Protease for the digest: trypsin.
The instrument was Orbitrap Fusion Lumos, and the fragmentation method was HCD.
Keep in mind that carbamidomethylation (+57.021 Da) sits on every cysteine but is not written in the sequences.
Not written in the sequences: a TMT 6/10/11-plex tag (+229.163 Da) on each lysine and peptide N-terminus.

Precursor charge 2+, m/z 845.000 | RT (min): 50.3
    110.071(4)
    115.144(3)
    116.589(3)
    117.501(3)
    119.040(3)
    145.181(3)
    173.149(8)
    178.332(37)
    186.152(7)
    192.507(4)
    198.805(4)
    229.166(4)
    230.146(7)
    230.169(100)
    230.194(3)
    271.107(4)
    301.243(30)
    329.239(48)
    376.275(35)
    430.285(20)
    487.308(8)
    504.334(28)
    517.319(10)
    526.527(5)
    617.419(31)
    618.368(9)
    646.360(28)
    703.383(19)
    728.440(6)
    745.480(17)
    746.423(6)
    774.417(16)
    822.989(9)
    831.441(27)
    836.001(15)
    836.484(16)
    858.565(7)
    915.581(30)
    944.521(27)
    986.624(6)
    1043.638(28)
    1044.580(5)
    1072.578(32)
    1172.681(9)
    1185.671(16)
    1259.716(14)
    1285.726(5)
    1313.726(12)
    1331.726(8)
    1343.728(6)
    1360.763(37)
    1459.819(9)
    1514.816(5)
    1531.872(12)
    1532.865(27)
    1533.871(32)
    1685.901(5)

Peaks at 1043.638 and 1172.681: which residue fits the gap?
The two peaks differ by 129.043; this matches glutamate (E), residue mass 129.043.

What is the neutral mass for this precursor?
The value is 1687.985 Da, the product of (m/z − 1.00728) and 2.

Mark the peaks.
tag ion: 230.17
b1: 329.24
y11: 1360.76
y1: 376.28
b9: 1072.58
y3: 617.42
a1: 301.24
y6: 915.58
y2: 504.33
y8: 1043.64
b4: 646.36
b8: 944.52
b7: 831.44
b2: 430.29
b5: 703.38
y4: 745.48
b10: 1185.67
prec-NH3++: 836.48
b6: 774.42
prec-H2O++: 836.00
y10: 1259.72
b11: 1313.73
b3: 517.32
a4: 618.37
y9: 1172.68
y2-NH3: 487.31
y5: 858.57
y11-NH3: 1343.73
a6: 746.42
y7: 986.62
a11: 1285.73

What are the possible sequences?
1. VTSEGAGLQLQK, 99%

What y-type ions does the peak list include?
y1, y2, y3, y4, y5, y6, y7, y8, y9, y10 and y11.

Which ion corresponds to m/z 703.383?
Peak at m/z 703.383, assigned b5: the first 5 residues (VTSEG), charge 1+.